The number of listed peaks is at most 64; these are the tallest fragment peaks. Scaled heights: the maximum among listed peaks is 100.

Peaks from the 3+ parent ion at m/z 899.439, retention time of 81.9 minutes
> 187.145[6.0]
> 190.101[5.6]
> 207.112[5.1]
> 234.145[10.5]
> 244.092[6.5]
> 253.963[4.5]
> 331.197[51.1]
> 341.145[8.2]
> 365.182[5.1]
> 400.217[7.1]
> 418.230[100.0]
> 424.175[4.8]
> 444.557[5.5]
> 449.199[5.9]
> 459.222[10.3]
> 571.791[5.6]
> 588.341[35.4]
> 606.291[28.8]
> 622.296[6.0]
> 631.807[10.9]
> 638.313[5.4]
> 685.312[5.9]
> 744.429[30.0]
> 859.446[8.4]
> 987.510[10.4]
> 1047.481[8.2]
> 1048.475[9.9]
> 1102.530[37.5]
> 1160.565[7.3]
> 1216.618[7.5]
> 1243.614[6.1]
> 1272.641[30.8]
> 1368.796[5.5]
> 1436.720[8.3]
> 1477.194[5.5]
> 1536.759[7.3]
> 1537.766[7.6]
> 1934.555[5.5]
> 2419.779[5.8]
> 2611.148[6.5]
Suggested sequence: ASDGKFPGGETLTYGLDQDGVGISPSK [0.99]
Modified residues: none; Calculated monoisotopic mass: 2695.2977 Da; Intensity explained: 79%; Bond coverage: 13 of 26; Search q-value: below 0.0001; From protein: ABC transporter guanosine-binding protein NupN (nupN, O05252); Taxon: Bacillus subtilis; Residues whose order the peaks leave open: A1-K5, P7-T11, T13-Y14, G15-L16, G20-V21, G22-I23, S26-K27
Explained peaks: y4 = 418.230 | y3 = 331.197 | y11 = 1102.530 | y6 = 588.341 | y13 = 1272.641 | y8 = 744.429 | b6 = 606.291 | y2 = 234.145 | y10 = 987.510 | b5 = 459.222 | b11 iso1 = 1048.475 | y9 = 859.446 | b11 = 1047.481 | internal PGGE = 341.145 | y15 iso1 = 1537.766 | y15 = 1536.759 | b12 = 1160.565 | y4-H2O = 400.217 | internal DQ = 244.092 | b13-H2O = 1243.614 | b13-H2O 2+ = 622.296

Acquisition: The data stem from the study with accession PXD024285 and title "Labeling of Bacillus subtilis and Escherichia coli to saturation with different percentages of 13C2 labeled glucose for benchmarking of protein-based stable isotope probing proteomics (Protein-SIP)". Species in the dataset: Escherichia coli and Bacillus subtilis subsp. subtilis 6051-HGW. Sample details: strain: ATCC 6051; material: cells; medium: Bacillus minimal medium with glucose; treatment: glucose-2-13C labeling; dose: 0% 13C2 glucose (natural abundance). The peptides result from digestion with trypsin. Note that the data were acquired on Q Exactive Plus with HCD fragmentation.